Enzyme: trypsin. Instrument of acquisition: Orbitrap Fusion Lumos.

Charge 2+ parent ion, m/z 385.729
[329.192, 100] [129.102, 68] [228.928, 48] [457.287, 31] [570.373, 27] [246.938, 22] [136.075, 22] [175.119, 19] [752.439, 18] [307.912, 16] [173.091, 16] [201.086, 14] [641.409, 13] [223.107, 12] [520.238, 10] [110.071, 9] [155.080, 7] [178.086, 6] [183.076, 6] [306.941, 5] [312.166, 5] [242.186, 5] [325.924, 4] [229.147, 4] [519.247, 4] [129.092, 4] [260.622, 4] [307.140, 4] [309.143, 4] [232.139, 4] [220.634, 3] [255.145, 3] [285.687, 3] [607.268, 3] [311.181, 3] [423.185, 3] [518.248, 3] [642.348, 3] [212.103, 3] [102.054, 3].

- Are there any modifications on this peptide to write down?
  No, nothing to report.

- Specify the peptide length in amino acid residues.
  Residue count: 7.

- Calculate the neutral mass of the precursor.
  Computed: 769.443 Da. Method: (m/z − 1.00728) × 2.

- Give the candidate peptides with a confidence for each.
  EALKPGR (confidence 99%)

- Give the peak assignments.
  102.05 -> a_1, 155.08 -> PG internal, 173.09 -> a_2, 175.12 -> y_1, 183.08 -> b_2-H2O, 201.09 -> b_2, 220.63 -> y_4-NH3++, 229.15 -> y_4++, 232.14 -> y_2, 242.19 -> LK internal, 285.69 -> y_5++, 311.18 -> y_3-H2O, 312.17 -> y_3-NH3, 329.19 -> y_3, 457.29 -> y_4, 570.37 -> y_5, 641.41 -> y_6

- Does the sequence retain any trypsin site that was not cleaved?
  No.

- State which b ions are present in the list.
  b2.

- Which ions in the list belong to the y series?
  y1, y2, y3, y4, y5 and y6.